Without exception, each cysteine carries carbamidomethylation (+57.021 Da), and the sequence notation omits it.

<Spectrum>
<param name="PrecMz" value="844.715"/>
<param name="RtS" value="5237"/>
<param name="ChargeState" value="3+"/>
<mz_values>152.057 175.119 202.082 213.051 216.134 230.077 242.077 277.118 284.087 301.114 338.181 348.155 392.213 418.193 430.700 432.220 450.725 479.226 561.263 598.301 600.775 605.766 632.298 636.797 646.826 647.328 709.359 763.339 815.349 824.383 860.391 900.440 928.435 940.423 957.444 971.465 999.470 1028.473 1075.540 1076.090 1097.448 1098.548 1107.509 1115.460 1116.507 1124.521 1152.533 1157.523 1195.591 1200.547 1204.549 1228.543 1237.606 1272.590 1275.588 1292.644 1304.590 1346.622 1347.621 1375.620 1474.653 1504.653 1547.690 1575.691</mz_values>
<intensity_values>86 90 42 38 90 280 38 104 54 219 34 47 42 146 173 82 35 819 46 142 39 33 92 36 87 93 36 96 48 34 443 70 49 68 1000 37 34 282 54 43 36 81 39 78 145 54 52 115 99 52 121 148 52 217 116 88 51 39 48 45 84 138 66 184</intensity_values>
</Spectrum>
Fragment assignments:
- y1, 175.12
- y3, 432.22
- y4, 561.26
- y5, 632.30
- y6, 763.34
- y7, 860.39
- y7++, 430.70
- y8, 957.44
- y8++, 479.23
- y9, 1028.47
- y10, 1157.52
- y11, 1304.59
- y19++, 1116.51
- b2, 230.08
- b3, 301.11
- b10, 1115.46
- b11, 1228.54
- b12, 1375.62
- b13, 1504.65
- b14, 1575.69
- y8-NH3, 940.42
- y19-H2O++, 1107.51
- y21-H2O++, 1200.55
- b2-NH3, 213.05
- b3-NH3, 284.09
- b10-H2O, 1097.45
- b11-H2O++, 605.77
- a2, 202.08
- a12, 1347.62
- a14, 1547.69
- FE internal, 277.12
- FEA internal, 348.16
Candidate sequences: {"NDAPEDRTESLFEAPPMAEQER": 0.99}
PTMs: none
Theoretical neutral mass: 2531.1234 Da
Backbone bonds with an ion: 13 of 21
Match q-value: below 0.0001
Source protein: Segregation and condensation protein B (scpB, Q5LQJ0)
Species: Ruegeria pomeroyi
Order not shown by the fragments: N1-D2, P4-S10, Q20-E21

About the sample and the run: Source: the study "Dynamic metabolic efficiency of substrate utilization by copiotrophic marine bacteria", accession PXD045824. Species in the dataset: Alteromonas macleodii and Ruegeria pomeroyi DSS-3. The digesting enzyme was trypsin. Acquired on Orbitrap Fusion.